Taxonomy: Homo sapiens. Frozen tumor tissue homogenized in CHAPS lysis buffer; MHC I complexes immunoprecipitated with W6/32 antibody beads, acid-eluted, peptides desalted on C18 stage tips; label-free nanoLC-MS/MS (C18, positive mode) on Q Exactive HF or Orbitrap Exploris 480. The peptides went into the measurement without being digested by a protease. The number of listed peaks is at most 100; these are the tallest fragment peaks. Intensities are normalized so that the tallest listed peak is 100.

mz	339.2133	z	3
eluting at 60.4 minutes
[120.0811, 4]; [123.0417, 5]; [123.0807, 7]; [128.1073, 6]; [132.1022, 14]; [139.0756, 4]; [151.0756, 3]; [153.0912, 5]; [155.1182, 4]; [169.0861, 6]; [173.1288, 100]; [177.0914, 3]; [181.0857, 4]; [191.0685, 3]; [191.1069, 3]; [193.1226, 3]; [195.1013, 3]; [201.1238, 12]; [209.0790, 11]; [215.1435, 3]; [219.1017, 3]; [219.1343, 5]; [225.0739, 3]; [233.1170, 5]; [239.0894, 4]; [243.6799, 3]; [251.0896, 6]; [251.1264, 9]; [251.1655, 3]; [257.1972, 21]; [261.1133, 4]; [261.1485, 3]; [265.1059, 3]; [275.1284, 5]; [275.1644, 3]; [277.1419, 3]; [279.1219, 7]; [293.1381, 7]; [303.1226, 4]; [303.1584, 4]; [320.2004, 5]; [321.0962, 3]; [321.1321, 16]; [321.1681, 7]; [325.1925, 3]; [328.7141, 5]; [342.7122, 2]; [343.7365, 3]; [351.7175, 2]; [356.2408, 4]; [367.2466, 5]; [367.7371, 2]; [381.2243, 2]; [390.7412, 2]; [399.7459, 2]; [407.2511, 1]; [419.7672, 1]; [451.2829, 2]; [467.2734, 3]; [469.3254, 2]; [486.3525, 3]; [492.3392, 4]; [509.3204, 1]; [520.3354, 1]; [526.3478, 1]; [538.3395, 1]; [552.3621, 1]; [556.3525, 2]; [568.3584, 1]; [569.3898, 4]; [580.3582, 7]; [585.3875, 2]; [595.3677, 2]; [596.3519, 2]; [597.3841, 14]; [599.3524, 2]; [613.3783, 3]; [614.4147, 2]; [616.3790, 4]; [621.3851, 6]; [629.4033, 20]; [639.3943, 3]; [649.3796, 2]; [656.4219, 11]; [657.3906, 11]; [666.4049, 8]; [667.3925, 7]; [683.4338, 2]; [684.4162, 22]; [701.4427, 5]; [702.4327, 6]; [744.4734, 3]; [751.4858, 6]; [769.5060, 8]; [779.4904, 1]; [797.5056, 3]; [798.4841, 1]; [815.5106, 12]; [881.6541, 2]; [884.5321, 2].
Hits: {"LSAKQRLSL": "very likely", "SIAKRLQSI": "long shot"}
Another sequence also explains some of the peaks.
PTMs: none; Elemental formula: C44H82N14O13; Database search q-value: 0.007; Taxon: Homo sapiens
Fragment annotation, assuming the first: 132.1022 (y1), 219.1343 (y2), 616.3790 (y5), 744.4734 (y6), 815.5106 (y7), 201.1238 (b2), 684.4162 (b6), 342.7122 (b6++), 797.5056 (b7), 884.5321 (b8), 599.3524 (y5-NH3), 798.4841 (y7-NH3), 399.7459 (y7-NH3++), 666.4049 (b6-H2O), 667.3925 (b6-NH3), 779.4904 (b7-H2O), 390.7412 (b7-NH3++), 173.1288 (a2), 656.4219 (a6), 769.5060 (a7), 526.3478 (internal KQRL)